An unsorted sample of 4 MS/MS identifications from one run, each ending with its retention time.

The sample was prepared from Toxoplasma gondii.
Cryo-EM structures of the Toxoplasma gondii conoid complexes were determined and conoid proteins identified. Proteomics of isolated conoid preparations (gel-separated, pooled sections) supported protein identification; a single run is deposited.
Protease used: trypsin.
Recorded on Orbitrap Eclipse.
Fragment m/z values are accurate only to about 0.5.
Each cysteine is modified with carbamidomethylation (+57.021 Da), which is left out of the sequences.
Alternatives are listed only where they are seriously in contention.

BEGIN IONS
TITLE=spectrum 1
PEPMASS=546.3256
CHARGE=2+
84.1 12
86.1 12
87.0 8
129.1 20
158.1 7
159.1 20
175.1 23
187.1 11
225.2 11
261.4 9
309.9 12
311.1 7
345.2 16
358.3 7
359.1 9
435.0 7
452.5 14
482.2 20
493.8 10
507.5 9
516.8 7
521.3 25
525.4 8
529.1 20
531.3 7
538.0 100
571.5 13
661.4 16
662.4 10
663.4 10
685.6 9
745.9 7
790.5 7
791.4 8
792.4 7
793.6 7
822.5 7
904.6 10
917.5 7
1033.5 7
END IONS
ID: RIHNPVLSR (almost certain, 99%)
Peak annotations: 86.1 [imm L/I], 129.1 [a1], 158.1 [y1-NH3], 175.1 [y1], 261.4 [b4²⁺], 309.9 [b5²⁺], 358.3 [y3-NH3], 521.3 [b4], 571.5 [y5], 685.6 [y6], 822.5 [y7]
Retention time: 15.8 min

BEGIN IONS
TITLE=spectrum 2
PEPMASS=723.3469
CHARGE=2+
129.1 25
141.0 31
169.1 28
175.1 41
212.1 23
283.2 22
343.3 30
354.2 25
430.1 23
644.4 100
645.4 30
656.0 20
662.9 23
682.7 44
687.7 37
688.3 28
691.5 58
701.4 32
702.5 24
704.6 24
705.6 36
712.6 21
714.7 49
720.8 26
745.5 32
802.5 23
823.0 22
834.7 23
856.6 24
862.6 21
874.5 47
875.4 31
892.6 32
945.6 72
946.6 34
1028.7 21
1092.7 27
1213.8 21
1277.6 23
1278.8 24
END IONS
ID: APNAM(+15.99)AETPGFPAR (almost certain, 99%)
Peak annotations: 169.1 [b2], 175.1 [y1], 283.2 [b3], 343.3 [y3], 354.2 [b4], 644.4 [y6], 645.4 [y6 iso1], 701.4 [b7], 714.7 [parent-H2O²⁺], 745.5 [y7], 802.5 [b8], 856.6 [y8-H2O], 874.5 [y8], 875.4 [y8 iso1], 945.6 [y9], 946.6 [y9 iso1], 1092.7 [y10], 1277.6 [y12]
Retention time: 34.7 min

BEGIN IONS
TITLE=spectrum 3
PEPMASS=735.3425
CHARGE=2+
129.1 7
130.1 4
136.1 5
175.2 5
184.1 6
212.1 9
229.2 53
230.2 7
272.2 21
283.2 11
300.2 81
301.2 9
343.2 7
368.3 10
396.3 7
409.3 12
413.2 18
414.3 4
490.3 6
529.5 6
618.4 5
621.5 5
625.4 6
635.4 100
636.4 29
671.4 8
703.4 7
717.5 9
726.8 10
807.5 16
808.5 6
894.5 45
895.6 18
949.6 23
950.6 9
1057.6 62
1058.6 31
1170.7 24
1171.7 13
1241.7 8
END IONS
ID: NNALYSGDPEHPR (almost certain, 99%)
Peak annotations: 136.1 [imm Y], 175.2 [y1], 212.1 [b2-NH3], 229.2 [b2], 272.2 [y2 or a3], 283.2 [b3-NH3], 300.2 [b3], 396.3 [b4-NH3], 409.3 [y3], 413.2 [b4], 414.3 [b4 iso1], 529.5 [y9²⁺], 618.4 [y5-NH3], 621.5 [y11²⁺], 635.4 [y5], 636.4 [y5 iso1], 703.4 [b7-NH3], 807.5 [y7], 808.5 [y7 iso1], 894.5 [y8], 895.6 [y8 iso1], 1057.6 [y9], 1058.6 [y9 iso1], 1170.7 [y10], 1171.7 [y10 iso1], 1241.7 [y11]
Retention time: 20.6 min

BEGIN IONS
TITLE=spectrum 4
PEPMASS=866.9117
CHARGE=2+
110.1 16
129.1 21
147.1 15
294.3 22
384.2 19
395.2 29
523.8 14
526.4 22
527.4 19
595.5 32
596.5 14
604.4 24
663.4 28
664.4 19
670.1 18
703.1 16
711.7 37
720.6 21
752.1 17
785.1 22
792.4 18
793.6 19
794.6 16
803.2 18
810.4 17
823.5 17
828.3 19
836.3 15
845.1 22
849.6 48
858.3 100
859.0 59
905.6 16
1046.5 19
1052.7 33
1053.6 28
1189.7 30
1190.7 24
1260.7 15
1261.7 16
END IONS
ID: ETNGAAHFLEHMTFK (almost certain, 99%)
Peak annotations: 110.1 [imm H], 129.1 [y1-H2O], 147.1 [y1], 294.3 [y2], 384.2 [b4-H2O], 395.2 [y3], 526.4 [y4], 595.5 [y9²⁺], 604.4 [b11²⁺], 663.4 [y5], 670.1 [b12²⁺], 720.6 [b13²⁺], 752.1 [y13²⁺], 792.4 [y6], 810.4 [b8-H2O], 858.3 [parent-H2O²⁺], 905.6 [y7], 1052.7 [y8], 1053.6 [y8 iso1], 1189.7 [y9], 1190.7 [y9 iso1], 1260.7 [y10]
Retention time: 56.7 min